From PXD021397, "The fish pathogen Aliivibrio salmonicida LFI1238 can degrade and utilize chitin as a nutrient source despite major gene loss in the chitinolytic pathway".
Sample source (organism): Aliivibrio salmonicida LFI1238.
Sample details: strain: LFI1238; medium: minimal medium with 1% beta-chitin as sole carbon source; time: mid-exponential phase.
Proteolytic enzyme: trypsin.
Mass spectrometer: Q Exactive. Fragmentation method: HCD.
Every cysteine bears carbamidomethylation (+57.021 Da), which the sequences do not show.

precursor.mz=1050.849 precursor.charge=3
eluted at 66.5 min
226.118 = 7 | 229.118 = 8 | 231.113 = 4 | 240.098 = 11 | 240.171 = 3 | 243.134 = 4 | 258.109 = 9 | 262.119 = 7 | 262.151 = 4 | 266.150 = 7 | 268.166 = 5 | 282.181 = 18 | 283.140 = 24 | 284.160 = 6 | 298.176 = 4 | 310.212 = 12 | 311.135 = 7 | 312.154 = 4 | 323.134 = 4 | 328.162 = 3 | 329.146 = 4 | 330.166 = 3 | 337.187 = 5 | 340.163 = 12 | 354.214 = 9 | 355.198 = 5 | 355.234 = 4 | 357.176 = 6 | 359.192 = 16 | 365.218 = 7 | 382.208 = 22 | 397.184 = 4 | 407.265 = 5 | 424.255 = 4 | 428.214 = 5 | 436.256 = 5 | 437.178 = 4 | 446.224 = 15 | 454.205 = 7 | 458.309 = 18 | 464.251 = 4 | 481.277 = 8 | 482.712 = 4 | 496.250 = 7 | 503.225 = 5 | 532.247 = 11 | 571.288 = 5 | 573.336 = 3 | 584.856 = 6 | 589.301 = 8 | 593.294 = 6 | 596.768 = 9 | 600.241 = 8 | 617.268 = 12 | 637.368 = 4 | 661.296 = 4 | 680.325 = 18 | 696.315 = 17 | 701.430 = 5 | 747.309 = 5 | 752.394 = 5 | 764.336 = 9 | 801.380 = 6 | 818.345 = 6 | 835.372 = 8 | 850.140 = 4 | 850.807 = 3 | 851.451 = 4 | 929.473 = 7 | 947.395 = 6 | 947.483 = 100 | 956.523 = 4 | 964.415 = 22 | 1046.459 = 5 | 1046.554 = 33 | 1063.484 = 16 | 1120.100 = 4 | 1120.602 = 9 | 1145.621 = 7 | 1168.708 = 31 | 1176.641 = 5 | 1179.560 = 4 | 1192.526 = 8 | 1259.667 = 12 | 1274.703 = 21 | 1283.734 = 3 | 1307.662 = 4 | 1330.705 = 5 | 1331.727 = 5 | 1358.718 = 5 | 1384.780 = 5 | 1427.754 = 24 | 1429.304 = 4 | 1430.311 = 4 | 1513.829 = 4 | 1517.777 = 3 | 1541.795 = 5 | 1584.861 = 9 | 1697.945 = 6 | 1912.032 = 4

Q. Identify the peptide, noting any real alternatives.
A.
1) NPQNYFAEVEQAAFNPANVVPGISFSPDK - almost certain, 99%

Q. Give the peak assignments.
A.
226.118,internal PQ
229.118,internal EV
240.098,internal EQ-18
258.109,internal EQ
262.119,internal FN
268.166,internal PGI
283.140,internal NPA
311.135,internal EQA-18
323.134,b3-17
329.146,internal EQA
340.163,b3
355.198,internal PGIS
357.176,internal VEQ
359.192,y3
382.208,internal PANV
397.184,internal NPAN
428.214,y4-18
437.178,b4-17
446.224,y4
454.205,b4
481.277,internal PANVV
503.225,internal PQNY
589.301,internal PGISFS
593.294,y5
600.241,b5-17
617.268,b5
680.325,y6
747.309,b6-17
764.336,b6
818.345,b7-17
835.372,b7
929.473,y9-18
947.395,b8-17
947.483,y9
964.415,b8
1046.459,b9-17
1046.554,y10
1063.484,b9
1145.621,y11
1192.526,b10
1259.667,y12
1330.705,y13
1427.754,y14
1541.795,y15

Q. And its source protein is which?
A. Catalase (catA, Q3LSM1), residues 299 to 327.

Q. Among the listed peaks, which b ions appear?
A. b3, b4, b5, b6, b7, b8, b9 and b10.